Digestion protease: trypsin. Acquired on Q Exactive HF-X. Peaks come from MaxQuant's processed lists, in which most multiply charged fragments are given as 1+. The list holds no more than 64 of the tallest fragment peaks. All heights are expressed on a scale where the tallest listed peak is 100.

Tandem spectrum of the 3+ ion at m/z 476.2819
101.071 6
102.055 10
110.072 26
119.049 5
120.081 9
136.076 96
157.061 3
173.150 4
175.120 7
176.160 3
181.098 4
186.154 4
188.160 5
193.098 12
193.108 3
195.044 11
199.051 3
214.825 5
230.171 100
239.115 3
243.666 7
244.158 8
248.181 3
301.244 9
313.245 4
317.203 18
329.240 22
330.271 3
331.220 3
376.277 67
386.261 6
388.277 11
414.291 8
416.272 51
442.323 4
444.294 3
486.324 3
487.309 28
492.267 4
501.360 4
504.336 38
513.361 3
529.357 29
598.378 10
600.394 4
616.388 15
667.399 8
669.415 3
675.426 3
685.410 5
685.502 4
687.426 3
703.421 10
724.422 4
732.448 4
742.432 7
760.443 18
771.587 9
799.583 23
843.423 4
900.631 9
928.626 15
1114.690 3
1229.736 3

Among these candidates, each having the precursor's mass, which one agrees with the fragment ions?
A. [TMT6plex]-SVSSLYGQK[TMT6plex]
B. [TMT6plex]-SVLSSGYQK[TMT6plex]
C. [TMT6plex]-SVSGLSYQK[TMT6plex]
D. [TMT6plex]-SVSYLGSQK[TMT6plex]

B fits best. b and y ions matched to peaks: 6 for A, 10 for B, 6 for C and 4 for D.

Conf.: high
Explained peaks: imm Q at 101.071; imm Y at 136.076; tag ion at 230.171; y2-NH3^2 at 244.158; b1 at 317.203; y1 at 376.277; a2 at 388.277; b2 at 416.272; y2-H2O at 486.324; y2-NH3 at 487.309; a3 at 501.360; y2 at 504.336; b3 at 529.357; b4-H2O at 598.378; b4 at 616.388; y3 at 667.399; a5 at 675.426; b5-H2O at 685.410; b5 at 703.421; y4 at 724.422; a6 at 732.448; b6-H2O at 742.432; b6 at 760.443